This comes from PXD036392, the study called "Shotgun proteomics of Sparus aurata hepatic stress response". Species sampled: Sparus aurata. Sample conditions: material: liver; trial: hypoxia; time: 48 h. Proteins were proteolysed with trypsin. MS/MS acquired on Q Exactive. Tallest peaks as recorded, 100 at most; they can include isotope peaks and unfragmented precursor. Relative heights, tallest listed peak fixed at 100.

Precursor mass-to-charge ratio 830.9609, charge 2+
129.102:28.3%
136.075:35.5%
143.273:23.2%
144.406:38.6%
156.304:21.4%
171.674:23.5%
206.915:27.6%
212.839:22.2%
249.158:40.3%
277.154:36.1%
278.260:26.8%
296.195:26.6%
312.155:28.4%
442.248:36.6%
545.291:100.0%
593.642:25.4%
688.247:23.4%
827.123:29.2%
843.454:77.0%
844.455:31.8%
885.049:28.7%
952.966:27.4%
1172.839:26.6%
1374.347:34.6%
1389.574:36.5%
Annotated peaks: y5 (545.291), y8 +GQL (843.454), b2 +LY (277.154), y1-H2O (129.102), a2 (249.158), int PDV (312.155), Y immonium (136.075), y8 13C (844.455)
Peptide call: LYESLLVGQLPDVSK [about even]